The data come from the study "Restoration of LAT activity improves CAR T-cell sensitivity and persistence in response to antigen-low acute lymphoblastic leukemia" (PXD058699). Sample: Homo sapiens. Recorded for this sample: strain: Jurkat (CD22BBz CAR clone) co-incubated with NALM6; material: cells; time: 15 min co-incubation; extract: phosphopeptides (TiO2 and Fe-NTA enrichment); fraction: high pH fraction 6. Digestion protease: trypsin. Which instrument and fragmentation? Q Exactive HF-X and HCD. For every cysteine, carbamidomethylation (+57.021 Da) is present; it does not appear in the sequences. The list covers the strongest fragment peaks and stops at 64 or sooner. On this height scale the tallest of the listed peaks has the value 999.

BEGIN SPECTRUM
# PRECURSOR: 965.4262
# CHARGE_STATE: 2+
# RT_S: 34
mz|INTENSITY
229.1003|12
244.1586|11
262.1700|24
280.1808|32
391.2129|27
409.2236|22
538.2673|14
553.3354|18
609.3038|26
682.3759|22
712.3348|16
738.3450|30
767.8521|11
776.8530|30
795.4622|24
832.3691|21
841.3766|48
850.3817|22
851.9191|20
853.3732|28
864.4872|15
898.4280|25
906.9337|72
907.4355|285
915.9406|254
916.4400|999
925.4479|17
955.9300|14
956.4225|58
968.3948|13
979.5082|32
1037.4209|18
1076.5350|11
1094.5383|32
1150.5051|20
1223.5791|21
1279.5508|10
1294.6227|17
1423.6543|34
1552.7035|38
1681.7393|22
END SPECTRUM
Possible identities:
  ER[Label:13C(6)]EK[Label:2H(4)]EIS[Phospho]DDEAEEEK[Label:2H(4)]: 90%
Formula: C67[13C]6H111[2H]8N20O38P | Theoretical neutral mass: 1928.8435 Da | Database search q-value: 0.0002 | Protein match: Heat shock protein HSP 90-beta (HSP90AB1, P08238) | Position in protein: 220-234 | Precursor neutral mass: 1928.838 Da | Order taken from the database: E1-K4, E14-K15
Fragment annotation: 280.1808 (y(2)); 409.2236 (y(3)); 538.2673 (y(4)); 609.3038 (y(5)); 738.3450 (y(6)); 853.3732 (y(7)); 968.3948 (y(8)); 553.3354 (b(4)); 682.3759 (b(5)); 795.4622 (b(6)); 262.1700 (y(2)-18); 391.2129 (y(3)-18); 1037.4209 (y(9)-98); 1150.5051 (y(10)-98); 1279.5508 (y(11)-98); 851.9191 (y(14)-98^2); 864.4872 (b(7)-98); 979.5082 (b(8)-98); 1094.5383 (b(9)-98); 1223.5791 (b(10)-98); 1294.6227 (b(11)-98); 1423.6543 (b(12)-98); 712.3348 (b(12)-98^2); 1552.7035 (b(13)-98); 776.8530 (b(13)-98^2); 1681.7393 (b(14)-98); 841.3766 (b(14)-98^2); 916.4400 (prec-98^2); 956.4225 (prec-18^2)